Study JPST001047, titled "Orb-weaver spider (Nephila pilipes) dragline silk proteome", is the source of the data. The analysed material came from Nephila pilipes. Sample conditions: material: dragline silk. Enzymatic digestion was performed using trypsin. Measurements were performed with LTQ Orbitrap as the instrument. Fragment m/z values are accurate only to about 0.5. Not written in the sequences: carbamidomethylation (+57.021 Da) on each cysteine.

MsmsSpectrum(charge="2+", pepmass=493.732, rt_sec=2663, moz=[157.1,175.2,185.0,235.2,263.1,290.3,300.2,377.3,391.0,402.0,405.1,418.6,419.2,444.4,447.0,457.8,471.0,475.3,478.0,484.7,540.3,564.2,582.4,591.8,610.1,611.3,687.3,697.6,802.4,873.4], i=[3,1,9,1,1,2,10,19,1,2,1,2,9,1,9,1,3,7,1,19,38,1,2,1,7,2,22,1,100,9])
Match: LADFYSDR
Estimated confidence: 99%
Chemical formula: C44H63N11O15
Calculated mass: 985.4505 Da
Matched intensity: 89%
Bond coverage: 5 of 7
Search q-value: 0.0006
Protein match: RVP domain-containing protein (AVEN_143915_1, A0A8X6UUL9)
Residues: 179-186
Organism: Nephila pilipes
Neutral mass: 985.449 Da
Order taken from the database: S6-R8
Peak identities: 185.0 is b2; 300.2 is b3; 377.3 is y3; 402.0 is y6^2; 419.2 is a4; 447.0 is b4; 484.7 is prec-H2O^2; 540.3 is y4; 610.1 is b5; 687.3 is y5; 802.4 is y6; 873.4 is y7